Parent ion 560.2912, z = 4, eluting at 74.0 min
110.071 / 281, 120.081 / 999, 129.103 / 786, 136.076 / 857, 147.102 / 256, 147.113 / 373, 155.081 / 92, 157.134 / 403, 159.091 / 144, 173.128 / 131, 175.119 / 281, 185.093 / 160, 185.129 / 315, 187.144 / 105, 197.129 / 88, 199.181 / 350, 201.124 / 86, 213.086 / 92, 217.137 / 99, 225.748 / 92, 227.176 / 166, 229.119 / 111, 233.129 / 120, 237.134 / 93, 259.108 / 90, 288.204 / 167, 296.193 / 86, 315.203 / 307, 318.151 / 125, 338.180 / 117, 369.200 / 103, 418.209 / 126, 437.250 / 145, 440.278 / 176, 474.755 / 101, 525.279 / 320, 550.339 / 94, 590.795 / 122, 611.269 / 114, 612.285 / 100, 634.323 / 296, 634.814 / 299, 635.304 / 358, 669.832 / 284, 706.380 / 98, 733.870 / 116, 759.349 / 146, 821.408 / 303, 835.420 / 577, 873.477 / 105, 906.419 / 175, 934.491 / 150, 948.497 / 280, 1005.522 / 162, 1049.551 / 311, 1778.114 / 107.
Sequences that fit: {"IIGVEPYGAASMTLSLHEGHR": 0.99}
Calculated monoisotopic mass: 2237.1263 Da
Share of listed intensity explained: 44%
Bonds covered: 11 of 20
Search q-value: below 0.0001
Taxon: Solanum lycopersicum
Order taken from the database: G3-Y7, G8-A9, S15-L16, H17-E18, G19-H20
Fragment ions: 110.071 = immonium H | 136.076 = immonium Y | 173.128 = internal LS-CO | 175.119 = y1 | 199.181 = a2 | 201.124 = internal LS | 227.176 = b2 | 229.119 = internal VE | 318.151 = y5++ | 338.180 = internal SLH | 369.200 = y3 | 418.209 = y7++ | 474.755 = y8++ | 525.279 = y9++ | 590.795 = y10++ | 634.323 = y11++ | 635.304 = y5 | 669.832 = y12++ | 733.870 = y14++ | 835.420 = y7 | 948.497 = y8 | 1049.551 = y9

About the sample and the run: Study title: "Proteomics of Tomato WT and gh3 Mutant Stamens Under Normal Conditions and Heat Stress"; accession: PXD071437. Sample source (organism): Solanum lycopersicum. Sample details: strain: Micro-Tom; material: stamens from 10 mm floral buds. Protein cleavage by trypsin. The experiment used Q Exactive as its mass spectrometer.